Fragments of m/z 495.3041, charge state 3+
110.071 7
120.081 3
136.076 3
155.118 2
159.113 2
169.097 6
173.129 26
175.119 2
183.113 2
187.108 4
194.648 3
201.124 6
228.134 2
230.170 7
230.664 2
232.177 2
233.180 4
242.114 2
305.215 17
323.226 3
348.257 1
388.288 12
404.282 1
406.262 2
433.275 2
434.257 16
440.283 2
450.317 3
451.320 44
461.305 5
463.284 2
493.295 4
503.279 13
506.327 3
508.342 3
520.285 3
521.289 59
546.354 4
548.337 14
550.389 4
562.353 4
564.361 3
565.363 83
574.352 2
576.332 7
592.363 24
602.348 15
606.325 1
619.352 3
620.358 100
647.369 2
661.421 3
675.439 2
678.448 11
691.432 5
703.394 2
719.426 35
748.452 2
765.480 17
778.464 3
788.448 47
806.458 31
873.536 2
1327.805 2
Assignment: (tmtpro)-ESVVSINK(tmtpro) (confidence 99%)
PTMs: a TMTpro tag on the N-terminus and a TMTpro tag on K8
Chemical formula: C53[13C]14H116N12[15N]4O20
Monoisotopic mass: 1482.8903 Da
Intensity explained: 84%
Residues whose order the peaks leave open: none
Fragment annotation: 159.11 is internal SV-CO | 169.10 is internal SV-H2O | 173.13 is internal SI-CO | 183.11 is internal SI-H2O | 187.11 is internal SV | 201.12 is internal SI | 228.13 is internal IN | 305.22 is cleaved tag | 406.26 is a1 | 434.26 is b1 | 451.32 is y1 | 493.30 is a2 | 503.28 is b2-H2O | 521.29 is b2 | 548.34 is y2-NH3 | 565.36 is y2 | 592.36 is a3 | 602.35 is b3-H2O | 620.36 is b3 | 661.42 is y3-NH3 | 678.45 is y3 | 691.43 is a4 | 719.43 is b4 | 748.45 is y4-NH3 | 765.48 is y4 | 778.46 is a5 | 788.45 is b5-H2O | 806.46 is b5

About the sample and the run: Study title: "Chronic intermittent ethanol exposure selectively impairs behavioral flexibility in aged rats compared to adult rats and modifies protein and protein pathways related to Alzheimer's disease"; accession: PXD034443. The material is from Rattus norvegicus. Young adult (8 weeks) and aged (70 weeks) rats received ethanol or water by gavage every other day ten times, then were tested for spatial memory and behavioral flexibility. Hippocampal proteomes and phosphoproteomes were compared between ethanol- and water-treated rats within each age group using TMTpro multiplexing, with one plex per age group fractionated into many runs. Experimental condition: material: hippocampus; time: young adult (8 weeks old at start); tmt mix: ethanol gavage and water gavage rats; fraction: 4. The digest was prepared with trypsin. The measurements were made on Q Exactive HF.